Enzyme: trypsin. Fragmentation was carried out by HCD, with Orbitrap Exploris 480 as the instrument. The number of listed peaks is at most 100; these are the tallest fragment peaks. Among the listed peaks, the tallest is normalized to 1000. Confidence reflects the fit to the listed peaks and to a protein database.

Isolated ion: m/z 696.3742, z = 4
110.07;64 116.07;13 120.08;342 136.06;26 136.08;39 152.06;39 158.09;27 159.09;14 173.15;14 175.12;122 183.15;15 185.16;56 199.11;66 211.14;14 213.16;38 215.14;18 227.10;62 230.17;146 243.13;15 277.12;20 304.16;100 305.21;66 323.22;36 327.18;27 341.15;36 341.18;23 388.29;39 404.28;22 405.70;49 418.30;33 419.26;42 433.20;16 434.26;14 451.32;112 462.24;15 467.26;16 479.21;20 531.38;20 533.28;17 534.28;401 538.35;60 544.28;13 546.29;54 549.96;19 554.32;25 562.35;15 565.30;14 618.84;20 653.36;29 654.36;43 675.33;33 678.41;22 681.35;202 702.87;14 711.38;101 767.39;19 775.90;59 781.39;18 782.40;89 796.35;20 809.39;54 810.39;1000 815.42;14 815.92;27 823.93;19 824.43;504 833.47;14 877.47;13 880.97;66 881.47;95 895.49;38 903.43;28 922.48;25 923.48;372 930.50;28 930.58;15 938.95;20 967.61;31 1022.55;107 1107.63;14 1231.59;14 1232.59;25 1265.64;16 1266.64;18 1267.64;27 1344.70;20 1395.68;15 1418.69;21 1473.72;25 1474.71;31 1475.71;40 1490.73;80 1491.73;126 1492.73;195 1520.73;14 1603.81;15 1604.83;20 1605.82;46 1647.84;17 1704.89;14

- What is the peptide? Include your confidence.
  [+304.2071]-NDFEIVLPENAEK[+304.2071]ELEER
Confidence in the match: 99%
Next best: none found

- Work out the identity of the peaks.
  810.39: b4
824.43: y11²⁺
534.28: b2
923.48: b5
120.08: immonium F
681.35: b3
175.12: y1
1022.55: b6
711.38: y9²⁺
304.16: y2
881.47: y12²⁺ M+1
782.40: a4
305.21: whole tag
199.11: int PE-CO
880.97: y12²⁺
227.10: int PE
775.90: y10²⁺
185.16: int IV-CO
546.29: y4
654.36: y8²⁺
419.26: b1
213.16: int IV
895.49: a5
341.15: int PEN
675.33: y5
653.36: a3
930.50: y13²⁺
815.92: y11-NH3²⁺
158.09: y1-NH3
554.32: y6²⁺
618.84: y7²⁺
1344.70: b9-NH3
277.12: int FE
767.39: y10-NH3²⁺
549.96: y11³⁺
215.14: int EI-CO
1647.84: y11
433.20: y3
243.13: int EI
562.35: int EK[+304.2071]
183.15: int LP-CO
1107.63: y6
815.42: y11-H2O²⁺
211.14: int LP
702.87: y9-NH3²⁺

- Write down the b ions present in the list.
  b1, b2, b3, b4, b5 and b6.

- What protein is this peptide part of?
  Cell division cycle 5-like protein (CDC5L, Q99459), residues 488 to 505.

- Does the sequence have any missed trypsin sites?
  1 missed: after K13.

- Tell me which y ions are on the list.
  y1, y2, y3, y4, y5, y6, y7, y8, y9, y10, y11, y12 and y13.